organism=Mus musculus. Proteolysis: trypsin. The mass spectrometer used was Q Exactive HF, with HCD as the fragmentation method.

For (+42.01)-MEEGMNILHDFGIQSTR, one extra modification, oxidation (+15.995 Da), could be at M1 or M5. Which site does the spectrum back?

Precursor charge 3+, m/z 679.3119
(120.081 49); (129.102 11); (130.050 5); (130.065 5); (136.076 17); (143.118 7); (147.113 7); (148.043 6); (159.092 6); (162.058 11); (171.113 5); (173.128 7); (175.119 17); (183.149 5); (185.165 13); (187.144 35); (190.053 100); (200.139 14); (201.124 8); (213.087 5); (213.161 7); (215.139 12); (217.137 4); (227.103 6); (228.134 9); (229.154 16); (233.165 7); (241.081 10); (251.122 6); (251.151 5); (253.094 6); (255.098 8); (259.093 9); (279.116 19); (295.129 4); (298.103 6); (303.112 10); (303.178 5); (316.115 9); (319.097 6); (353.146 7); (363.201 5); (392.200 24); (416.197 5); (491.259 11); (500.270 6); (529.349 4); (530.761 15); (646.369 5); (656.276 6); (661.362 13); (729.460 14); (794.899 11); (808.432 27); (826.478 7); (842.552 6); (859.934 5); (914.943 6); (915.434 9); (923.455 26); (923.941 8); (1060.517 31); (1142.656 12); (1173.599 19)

There is a fit between b_1 at 190.053, y_14++ at 794.899 and y_16++ at 923.941 and M1, and none between b_1 at 190.053, y_14++ at 794.899 and y_16++ at 923.941 and M5. The modified residue is M1: (+42.01)-M(+15.99)EEGMNILHDFGIQSTR.

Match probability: 0.99
Peak labels: imm(F) at 120.08, internal GI-CO at 143.12, a_1 at 162.06, internal GI at 171.11, y_1 at 175.12, b_1 at 190.05, internal NI-CO at 200.14, internal NI at 228.13, internal EE-H2O at 241.08, internal LH at 251.15, internal HD at 253.09, b_2-CH4SO at 255.10, internal EE at 259.09, internal EEG-H2O at 298.10, internal GMN at 303.11, internal EEG at 316.12, b_2 at 319.10, y_3 at 363.20, internal GMNI at 416.20, y_4 at 491.26, y_9++ at 530.76, y_6 at 661.36, y_14++ at 794.90, y_7 at 808.43, y_16-H2O++ at 914.94, y_16-NH3++ at 915.43, y_8 at 923.46, y_16++ at 923.94, y_9 at 1060.52, y_10 at 1173.60